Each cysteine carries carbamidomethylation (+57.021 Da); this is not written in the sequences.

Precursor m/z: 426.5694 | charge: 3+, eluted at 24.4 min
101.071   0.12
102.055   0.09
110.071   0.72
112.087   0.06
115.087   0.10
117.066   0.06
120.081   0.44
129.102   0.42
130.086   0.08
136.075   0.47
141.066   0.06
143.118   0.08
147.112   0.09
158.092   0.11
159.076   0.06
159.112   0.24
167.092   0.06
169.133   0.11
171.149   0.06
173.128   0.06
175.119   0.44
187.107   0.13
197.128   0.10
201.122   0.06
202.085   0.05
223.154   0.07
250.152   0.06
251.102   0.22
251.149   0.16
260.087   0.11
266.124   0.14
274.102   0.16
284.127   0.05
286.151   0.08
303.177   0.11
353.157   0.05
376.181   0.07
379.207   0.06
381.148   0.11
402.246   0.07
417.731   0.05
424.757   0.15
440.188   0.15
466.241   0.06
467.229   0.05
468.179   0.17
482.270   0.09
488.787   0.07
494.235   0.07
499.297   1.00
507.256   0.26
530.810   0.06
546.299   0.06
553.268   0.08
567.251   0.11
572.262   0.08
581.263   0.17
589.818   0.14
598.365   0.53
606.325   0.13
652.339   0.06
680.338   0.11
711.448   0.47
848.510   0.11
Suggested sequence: VSDGAHLVPVGAR
ID confidence: secure, 99%
Mods: none; Elemental formula: C55H92N18O17; Precursor error: -1.9 ppm; Explained intensity: 58%; Cleavages seen: 10 of 12; Neutral mass: 1276.686 Da; Order not shown by the fragments: G4-A5, G11-A12
Fragment annotation: y1 at 175.119, y3 at 303.177, y4 at 402.246, y5 at 499.297, y5^2+ at 250.152, y6 at 598.365, y7 at 711.448, y8 at 848.510, y8^2+ at 424.757, y10^2+ at 488.787, y11^2+ at 546.299, y12^2+ at 589.818, b2 at 187.107, b6 at 567.251, b6^2+ at 284.127, b7 at 680.338, y1-NH3 at 158.092, y3-NH3 at 286.151, y5-NH3 at 482.270, a2 at 159.112, a7 at 652.339, internal VP-CO at 169.133, internal VP at 197.128, internal HL-CO at 223.154, internal HL at 251.149, internal SDG at 260.087, internal GAH at 266.124, internal GAHL at 379.207, internal DGAH at 381.148, immonium H at 110.071, immonium R-NH3 at 112.087

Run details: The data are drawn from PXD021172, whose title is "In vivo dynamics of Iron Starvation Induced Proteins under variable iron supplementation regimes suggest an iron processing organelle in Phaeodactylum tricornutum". The biological source of the sample is Phaeodactylum tricornutum. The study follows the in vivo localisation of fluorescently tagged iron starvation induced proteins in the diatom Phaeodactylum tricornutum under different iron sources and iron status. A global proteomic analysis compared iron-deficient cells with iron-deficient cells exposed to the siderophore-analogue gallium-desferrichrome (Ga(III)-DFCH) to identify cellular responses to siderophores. Experimental condition: material: cells. The protease used was trypsin. Data were collected on Q Exactive Plus.